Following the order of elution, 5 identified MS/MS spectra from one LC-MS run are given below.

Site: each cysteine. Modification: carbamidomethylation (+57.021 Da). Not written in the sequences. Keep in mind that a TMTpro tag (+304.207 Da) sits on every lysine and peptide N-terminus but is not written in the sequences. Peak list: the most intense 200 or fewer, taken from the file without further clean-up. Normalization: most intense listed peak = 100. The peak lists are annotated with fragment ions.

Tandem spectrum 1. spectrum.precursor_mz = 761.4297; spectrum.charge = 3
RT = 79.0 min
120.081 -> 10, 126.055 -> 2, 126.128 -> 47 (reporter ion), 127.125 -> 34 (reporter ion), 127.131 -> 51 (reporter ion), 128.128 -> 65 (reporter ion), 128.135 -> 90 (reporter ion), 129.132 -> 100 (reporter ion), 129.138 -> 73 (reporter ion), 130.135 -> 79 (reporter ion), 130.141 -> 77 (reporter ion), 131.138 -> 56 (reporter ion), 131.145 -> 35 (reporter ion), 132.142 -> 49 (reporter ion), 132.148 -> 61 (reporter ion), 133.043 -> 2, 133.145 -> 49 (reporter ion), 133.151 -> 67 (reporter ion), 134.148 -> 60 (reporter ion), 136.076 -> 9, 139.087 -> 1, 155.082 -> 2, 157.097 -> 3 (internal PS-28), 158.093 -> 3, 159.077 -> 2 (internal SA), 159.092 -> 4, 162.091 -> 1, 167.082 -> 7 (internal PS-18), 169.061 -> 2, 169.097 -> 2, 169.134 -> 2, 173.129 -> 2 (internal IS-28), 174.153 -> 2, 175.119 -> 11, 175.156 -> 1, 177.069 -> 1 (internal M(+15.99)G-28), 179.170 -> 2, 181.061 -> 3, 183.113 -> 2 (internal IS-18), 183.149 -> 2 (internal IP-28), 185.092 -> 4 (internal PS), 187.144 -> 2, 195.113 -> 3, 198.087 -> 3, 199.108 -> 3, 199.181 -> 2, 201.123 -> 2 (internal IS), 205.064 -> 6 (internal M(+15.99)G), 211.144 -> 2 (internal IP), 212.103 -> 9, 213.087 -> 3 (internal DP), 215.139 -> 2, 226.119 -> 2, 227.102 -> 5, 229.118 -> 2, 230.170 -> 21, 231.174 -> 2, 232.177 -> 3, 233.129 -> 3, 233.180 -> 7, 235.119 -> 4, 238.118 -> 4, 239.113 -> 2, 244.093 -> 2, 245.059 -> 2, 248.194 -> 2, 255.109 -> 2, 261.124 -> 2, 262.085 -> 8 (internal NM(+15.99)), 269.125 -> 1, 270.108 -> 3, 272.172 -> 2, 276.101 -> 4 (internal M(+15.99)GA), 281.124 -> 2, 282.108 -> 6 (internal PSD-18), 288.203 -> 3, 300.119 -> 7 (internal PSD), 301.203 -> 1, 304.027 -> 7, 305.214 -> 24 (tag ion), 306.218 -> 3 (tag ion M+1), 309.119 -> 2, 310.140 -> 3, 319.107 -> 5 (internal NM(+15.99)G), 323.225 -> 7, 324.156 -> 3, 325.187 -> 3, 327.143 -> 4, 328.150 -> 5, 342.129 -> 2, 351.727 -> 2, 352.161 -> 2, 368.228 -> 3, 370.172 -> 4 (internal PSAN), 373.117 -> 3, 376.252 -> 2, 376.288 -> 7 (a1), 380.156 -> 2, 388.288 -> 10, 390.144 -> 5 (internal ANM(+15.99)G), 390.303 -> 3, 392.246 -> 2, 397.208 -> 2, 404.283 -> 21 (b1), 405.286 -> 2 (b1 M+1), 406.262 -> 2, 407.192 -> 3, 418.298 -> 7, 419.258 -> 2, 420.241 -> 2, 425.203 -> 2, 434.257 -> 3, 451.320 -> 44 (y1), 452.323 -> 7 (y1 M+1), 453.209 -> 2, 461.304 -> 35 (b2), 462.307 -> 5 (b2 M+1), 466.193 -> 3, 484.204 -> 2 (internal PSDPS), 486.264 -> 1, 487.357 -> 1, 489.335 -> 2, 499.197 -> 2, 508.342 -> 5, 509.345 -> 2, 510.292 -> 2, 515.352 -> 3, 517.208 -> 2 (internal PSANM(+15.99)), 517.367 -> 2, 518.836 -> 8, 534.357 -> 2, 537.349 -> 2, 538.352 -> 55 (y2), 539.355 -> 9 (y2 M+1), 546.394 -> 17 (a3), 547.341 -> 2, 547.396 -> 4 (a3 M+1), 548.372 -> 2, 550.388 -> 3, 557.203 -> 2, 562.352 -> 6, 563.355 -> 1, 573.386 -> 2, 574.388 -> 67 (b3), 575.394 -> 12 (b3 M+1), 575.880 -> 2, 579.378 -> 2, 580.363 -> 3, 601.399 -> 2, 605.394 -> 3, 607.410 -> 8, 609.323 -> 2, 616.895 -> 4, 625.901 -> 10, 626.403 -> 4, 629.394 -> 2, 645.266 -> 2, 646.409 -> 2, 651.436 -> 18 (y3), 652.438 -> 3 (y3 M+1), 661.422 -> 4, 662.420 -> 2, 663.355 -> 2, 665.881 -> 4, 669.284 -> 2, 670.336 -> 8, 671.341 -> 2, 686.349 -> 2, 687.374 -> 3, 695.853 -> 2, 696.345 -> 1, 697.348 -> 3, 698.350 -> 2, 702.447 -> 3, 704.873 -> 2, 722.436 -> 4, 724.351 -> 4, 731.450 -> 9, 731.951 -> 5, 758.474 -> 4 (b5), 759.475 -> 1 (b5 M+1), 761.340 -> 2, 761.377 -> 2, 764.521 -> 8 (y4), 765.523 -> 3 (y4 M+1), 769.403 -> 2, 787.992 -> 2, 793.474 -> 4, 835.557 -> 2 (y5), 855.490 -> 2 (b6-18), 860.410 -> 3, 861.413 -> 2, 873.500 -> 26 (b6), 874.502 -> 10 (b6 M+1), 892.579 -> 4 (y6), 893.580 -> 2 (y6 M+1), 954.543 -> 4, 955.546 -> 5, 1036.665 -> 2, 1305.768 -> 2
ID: VGIPSDPSANM(+15.99)GALISK picked at isotope +1
Chance of being right: 98%
Other possibilities: none
Elemental formula: C87[13C]14H171N21[15N]4O31S; Observed mass: 2281.267 Da (M+1 peak); Order taken from the database: P4-S5, P7-M11

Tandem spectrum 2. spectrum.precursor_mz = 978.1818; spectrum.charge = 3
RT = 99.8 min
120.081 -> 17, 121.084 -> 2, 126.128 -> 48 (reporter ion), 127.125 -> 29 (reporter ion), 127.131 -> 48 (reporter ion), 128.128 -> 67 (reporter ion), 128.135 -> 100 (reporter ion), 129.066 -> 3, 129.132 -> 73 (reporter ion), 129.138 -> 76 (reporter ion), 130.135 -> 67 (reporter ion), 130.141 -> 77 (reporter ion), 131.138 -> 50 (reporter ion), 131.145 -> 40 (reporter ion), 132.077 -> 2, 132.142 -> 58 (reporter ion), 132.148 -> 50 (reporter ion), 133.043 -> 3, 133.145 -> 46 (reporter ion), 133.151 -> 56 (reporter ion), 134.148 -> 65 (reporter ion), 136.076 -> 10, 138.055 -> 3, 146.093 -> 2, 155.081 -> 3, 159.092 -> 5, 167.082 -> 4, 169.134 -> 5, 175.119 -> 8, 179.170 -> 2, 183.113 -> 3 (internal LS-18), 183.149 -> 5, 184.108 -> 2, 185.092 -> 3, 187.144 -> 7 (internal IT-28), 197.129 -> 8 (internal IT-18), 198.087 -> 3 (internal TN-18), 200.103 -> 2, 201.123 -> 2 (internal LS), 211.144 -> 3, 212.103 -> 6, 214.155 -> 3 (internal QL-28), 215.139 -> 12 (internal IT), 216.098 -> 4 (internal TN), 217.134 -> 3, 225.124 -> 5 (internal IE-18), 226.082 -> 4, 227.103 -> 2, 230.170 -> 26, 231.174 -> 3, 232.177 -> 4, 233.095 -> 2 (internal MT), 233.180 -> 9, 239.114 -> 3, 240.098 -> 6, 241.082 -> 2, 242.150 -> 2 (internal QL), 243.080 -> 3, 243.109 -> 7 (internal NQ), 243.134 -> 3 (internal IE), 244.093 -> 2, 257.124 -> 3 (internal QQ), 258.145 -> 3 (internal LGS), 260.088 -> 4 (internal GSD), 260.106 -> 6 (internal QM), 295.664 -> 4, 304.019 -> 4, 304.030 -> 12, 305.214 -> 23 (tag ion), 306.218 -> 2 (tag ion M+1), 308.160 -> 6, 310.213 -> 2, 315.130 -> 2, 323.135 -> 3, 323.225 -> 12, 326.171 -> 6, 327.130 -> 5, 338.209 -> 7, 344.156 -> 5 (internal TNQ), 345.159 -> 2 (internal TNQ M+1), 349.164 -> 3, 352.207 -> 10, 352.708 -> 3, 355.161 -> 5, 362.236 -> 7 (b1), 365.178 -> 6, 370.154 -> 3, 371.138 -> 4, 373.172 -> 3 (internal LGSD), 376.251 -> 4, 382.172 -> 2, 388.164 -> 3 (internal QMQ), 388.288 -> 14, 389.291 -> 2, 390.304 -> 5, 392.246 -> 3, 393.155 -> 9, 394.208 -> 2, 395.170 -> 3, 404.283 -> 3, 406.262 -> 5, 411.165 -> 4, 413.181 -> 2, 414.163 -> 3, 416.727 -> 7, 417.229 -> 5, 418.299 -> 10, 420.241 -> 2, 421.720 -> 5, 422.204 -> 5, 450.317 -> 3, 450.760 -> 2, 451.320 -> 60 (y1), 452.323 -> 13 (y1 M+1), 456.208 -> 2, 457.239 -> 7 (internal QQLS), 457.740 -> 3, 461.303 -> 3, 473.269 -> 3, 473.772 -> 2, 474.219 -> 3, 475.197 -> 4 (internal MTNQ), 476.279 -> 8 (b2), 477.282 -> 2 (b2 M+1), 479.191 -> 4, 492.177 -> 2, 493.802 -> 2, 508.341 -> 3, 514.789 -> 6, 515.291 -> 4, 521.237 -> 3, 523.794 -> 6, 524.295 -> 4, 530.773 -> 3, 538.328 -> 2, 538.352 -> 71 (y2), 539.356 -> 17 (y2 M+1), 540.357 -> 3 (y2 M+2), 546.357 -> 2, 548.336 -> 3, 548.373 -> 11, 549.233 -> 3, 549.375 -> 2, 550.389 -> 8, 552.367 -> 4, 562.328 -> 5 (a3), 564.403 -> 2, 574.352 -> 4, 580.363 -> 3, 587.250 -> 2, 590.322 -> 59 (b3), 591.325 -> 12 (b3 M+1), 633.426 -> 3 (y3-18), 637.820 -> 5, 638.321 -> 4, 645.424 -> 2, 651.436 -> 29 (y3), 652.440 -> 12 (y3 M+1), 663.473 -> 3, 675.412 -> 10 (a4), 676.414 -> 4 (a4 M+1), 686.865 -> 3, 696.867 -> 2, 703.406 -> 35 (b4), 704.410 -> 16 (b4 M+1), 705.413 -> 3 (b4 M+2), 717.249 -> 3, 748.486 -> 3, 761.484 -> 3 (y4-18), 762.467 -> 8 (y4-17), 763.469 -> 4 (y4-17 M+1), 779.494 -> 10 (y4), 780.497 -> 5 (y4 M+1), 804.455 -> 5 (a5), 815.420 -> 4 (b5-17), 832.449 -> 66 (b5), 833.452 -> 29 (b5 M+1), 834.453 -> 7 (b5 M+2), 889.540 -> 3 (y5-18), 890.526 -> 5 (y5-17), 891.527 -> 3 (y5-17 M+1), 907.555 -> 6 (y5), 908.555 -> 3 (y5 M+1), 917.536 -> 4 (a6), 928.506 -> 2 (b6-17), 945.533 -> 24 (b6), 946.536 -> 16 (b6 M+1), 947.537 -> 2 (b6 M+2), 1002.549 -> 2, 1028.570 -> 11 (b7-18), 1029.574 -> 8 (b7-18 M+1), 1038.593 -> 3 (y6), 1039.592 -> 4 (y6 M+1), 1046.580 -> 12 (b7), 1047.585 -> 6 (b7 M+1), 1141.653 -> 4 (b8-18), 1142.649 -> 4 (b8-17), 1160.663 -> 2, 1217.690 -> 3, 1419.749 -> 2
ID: GNNIEITLGSDMTNQMQQLSK picked at isotope +2
Chance of being right: 98%
Other possibilities: none
Elemental formula: C110[13C]14H210N30[15N]4O42S2; Observed mass: 2931.524 Da (M+2 peak); Order taken from the database: L8-Q15

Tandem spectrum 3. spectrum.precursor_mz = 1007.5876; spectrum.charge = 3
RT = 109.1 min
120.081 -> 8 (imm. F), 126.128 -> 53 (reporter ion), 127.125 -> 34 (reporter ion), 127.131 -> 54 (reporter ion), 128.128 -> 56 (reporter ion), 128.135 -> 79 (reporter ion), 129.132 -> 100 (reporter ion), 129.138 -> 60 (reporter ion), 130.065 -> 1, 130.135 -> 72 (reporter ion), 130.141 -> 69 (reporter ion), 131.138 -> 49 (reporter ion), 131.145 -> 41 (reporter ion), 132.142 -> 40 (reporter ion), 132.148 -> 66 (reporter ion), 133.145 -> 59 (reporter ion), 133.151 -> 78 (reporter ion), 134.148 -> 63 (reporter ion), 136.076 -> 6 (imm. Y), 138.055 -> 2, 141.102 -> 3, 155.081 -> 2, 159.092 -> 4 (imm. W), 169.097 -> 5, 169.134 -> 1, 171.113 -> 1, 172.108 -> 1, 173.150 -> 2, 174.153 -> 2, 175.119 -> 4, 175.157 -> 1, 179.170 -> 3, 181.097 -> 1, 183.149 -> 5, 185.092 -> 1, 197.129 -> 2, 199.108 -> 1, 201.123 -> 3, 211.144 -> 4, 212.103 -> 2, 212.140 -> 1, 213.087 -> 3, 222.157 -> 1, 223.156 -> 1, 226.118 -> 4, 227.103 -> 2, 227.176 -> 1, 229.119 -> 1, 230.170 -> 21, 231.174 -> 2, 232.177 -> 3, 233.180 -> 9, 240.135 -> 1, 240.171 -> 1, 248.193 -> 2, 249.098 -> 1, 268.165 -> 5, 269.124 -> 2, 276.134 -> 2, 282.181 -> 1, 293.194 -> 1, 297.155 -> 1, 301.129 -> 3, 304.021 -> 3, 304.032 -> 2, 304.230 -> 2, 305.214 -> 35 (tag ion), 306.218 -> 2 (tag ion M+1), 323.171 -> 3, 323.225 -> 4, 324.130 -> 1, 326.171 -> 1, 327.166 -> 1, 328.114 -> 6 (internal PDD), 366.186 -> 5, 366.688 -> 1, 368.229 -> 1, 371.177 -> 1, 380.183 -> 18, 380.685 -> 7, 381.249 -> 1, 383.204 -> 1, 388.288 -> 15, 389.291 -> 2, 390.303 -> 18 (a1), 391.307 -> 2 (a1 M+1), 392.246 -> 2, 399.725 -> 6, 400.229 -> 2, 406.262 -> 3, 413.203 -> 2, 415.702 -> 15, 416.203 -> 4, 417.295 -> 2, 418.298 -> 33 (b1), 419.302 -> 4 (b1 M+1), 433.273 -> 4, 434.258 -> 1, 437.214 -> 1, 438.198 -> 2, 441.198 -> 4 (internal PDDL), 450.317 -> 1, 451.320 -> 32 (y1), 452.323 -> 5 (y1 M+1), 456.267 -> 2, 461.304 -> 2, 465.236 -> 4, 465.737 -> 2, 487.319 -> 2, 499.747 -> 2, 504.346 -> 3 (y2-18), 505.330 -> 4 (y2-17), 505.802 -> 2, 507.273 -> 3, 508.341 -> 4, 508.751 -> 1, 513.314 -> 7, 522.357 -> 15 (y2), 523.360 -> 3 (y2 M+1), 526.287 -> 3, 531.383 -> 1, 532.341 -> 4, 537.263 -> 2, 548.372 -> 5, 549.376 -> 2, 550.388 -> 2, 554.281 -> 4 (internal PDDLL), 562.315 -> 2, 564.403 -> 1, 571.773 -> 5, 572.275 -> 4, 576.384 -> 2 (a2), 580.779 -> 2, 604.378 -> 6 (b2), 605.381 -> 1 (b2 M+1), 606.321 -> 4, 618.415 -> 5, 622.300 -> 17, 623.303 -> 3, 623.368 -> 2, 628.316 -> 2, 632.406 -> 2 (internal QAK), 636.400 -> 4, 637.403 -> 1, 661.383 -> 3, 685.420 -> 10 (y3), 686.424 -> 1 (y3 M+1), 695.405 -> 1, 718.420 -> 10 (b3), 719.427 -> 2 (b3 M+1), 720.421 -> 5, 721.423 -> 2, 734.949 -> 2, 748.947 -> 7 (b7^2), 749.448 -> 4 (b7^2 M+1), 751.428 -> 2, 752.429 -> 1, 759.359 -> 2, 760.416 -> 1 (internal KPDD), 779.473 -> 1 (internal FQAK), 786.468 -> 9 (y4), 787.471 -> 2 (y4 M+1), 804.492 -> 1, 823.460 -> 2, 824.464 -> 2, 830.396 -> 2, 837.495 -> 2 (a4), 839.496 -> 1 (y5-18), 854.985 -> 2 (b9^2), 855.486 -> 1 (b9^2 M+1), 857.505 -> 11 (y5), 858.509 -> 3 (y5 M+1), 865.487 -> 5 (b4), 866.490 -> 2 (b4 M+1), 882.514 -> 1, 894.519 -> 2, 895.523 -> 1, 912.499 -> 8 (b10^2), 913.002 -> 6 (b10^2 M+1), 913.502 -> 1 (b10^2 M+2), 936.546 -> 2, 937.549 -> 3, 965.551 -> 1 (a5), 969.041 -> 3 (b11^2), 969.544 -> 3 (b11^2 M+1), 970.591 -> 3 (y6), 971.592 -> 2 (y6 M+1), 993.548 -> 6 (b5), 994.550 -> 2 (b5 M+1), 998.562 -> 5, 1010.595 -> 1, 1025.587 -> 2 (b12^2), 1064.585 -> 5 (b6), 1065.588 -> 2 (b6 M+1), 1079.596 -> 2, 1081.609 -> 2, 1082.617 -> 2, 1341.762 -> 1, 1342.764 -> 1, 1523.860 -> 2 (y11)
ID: IWNFQAKPDDLLIATYAK picked at isotope +1
Chance of being right: 99%
Other possibilities: none
Elemental formula: C124[13C]21H226N26[15N]6O36; Observed mass: 3019.741 Da (M+1 peak); Order taken from the database: P8-D9

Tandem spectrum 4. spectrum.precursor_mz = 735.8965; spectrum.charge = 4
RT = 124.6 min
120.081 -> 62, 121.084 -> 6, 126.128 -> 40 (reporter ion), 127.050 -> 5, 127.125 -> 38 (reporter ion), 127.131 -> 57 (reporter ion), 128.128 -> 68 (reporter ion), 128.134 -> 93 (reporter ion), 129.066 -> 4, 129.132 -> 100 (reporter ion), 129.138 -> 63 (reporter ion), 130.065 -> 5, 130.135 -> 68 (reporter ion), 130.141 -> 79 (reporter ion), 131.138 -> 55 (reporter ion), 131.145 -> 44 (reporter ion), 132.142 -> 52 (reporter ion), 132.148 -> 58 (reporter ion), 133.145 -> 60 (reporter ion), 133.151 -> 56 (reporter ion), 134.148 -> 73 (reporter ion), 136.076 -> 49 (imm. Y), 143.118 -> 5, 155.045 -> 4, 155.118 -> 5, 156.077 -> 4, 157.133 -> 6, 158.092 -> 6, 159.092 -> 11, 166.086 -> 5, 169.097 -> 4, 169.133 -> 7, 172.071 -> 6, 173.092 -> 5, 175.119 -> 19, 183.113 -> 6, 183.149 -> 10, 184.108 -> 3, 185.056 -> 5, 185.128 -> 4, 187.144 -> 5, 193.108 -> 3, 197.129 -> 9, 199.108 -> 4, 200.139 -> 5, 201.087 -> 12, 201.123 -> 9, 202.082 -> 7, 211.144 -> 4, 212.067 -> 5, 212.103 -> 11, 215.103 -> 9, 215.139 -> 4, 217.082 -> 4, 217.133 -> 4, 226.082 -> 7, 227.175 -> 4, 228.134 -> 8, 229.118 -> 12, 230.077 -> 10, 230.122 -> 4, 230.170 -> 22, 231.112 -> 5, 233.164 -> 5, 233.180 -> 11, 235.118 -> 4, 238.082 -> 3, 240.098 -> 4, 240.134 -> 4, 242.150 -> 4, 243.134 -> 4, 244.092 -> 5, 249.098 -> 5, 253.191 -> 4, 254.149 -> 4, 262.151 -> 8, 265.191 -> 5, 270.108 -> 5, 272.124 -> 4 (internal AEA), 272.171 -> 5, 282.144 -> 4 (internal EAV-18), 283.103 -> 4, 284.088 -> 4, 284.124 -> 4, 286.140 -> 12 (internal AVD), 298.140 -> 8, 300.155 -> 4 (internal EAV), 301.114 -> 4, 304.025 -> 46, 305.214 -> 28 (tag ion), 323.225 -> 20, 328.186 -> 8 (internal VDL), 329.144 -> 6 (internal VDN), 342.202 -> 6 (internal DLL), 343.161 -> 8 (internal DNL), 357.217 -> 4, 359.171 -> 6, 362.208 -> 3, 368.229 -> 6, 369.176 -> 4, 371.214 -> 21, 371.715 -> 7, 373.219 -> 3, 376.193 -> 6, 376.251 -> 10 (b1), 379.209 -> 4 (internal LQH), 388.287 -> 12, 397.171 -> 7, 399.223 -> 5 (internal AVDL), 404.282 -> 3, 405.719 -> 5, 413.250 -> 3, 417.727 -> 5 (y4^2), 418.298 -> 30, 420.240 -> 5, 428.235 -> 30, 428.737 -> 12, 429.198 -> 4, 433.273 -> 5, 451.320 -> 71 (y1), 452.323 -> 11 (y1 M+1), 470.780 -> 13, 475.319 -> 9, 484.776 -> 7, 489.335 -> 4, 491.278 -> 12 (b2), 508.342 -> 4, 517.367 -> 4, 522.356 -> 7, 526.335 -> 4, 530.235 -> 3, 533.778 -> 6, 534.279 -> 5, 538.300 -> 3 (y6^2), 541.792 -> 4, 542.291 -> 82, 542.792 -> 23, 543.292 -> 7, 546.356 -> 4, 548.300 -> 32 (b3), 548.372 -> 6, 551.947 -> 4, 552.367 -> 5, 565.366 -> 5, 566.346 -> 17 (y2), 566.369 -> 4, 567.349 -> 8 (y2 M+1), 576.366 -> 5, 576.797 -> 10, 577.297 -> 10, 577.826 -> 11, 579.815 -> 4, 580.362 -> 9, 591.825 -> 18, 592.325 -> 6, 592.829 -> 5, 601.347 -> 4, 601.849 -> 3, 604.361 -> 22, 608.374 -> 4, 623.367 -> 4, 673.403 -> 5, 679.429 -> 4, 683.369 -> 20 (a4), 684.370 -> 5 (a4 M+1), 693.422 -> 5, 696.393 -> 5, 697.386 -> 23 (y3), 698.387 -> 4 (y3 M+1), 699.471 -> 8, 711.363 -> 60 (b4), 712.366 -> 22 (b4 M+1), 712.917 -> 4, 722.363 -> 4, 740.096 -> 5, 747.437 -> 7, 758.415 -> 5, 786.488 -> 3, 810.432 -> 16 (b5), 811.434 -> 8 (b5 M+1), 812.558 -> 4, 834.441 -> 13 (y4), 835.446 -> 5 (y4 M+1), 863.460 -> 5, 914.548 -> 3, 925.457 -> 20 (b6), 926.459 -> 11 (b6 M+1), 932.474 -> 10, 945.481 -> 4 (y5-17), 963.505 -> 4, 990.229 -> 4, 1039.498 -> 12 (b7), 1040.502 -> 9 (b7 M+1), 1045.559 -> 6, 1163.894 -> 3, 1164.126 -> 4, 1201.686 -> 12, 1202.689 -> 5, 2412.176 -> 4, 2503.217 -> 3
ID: ADGYVDNLAEAVDLLLQHMDK picked at isotope +2
Chance of being right: 99%
Other possibilities: none
Elemental formula: C117[13C]14H210N28[15N]4O41S; Observed mass: 2939.557 Da (M+2 peak); Order taken from the database: L8-L15, L16-Q17

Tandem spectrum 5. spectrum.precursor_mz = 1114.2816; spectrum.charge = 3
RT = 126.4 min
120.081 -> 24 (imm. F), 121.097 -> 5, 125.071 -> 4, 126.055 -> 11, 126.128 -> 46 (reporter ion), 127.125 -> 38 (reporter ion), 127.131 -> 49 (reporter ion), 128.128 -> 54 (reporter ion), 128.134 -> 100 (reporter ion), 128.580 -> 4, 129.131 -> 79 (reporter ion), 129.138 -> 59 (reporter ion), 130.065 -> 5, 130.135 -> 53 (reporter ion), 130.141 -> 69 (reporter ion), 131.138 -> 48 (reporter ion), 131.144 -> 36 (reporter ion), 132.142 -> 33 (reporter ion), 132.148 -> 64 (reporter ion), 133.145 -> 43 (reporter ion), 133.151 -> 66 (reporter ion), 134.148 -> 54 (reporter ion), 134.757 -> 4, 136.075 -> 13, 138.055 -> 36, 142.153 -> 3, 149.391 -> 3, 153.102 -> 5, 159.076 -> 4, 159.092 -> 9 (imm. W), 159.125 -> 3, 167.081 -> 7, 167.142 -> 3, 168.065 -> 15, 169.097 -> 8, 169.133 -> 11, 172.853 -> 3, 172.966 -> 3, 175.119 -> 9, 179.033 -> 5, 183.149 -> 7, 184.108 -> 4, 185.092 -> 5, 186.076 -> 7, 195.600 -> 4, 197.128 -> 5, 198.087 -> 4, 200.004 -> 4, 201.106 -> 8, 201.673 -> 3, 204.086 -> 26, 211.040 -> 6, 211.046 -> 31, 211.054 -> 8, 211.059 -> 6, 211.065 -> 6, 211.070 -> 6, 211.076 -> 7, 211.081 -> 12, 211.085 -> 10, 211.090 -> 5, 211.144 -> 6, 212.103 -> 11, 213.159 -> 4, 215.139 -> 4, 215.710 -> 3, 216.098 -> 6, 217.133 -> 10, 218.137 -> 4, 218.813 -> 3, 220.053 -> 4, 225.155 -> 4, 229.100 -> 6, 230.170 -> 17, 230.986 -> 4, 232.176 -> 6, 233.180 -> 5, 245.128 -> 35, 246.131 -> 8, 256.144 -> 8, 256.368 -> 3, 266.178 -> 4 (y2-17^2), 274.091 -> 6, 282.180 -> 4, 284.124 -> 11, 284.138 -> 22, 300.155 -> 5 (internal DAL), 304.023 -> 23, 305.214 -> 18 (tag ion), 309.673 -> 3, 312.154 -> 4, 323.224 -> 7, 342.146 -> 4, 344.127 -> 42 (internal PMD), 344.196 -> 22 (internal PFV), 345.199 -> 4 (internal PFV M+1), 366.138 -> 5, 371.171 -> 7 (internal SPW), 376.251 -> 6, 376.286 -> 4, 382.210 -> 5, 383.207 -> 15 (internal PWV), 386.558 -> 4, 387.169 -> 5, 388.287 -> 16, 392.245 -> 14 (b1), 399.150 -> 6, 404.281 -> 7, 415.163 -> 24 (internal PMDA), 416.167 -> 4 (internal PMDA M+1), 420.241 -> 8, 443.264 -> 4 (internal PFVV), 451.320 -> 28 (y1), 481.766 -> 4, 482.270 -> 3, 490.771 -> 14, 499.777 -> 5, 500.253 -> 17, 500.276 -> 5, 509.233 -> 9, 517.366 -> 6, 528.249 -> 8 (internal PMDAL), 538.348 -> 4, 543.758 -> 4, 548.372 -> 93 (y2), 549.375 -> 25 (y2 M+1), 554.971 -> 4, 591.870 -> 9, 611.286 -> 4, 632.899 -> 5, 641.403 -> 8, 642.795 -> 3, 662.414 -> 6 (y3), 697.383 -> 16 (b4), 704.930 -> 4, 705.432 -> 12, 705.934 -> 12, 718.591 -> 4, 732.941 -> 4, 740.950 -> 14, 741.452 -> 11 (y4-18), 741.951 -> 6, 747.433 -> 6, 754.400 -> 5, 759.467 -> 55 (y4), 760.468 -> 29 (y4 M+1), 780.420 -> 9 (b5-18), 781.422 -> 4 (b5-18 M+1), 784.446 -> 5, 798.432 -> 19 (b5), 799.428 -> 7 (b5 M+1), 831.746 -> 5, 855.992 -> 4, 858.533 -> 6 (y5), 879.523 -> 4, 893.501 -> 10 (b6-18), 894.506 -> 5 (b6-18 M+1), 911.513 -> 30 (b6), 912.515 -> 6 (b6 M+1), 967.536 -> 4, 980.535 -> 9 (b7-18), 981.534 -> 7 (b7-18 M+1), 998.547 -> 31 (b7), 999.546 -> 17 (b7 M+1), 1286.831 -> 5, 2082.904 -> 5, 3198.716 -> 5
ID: SFGTTISPWVVPMDALMPFVVPNPK picked at isotope +2
Chance of being right: 90%
Other possibilities: none
Elemental formula: C145[13C]14H246N30[15N]4O39S2; Source protein: Fumarylacetoacetase (Fah, P25093); Observed mass: 3339.823 Da (M+2 peak); Order taken from the database: F2-T4, P8-V20

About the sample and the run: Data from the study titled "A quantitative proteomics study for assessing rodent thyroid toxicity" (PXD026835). The sample was sourced from Rattus norvegicus. Tissue lysed in RIPA buffer with inhibitors; SP3 digestion with trypsin; TMTpro 16-plex labelling; two fractions; nano-LC (UltiMate 3000, NanoMate ESI) on Q Exactive HF, top-15 data-dependent acquisition. Sample conditions: strain: Wistar (RjHan:WI), male; material: liver; fraction: 2. The proteins were cleaved with trypsin. Fragmentation by HCD; spectra measured on Q Exactive HF.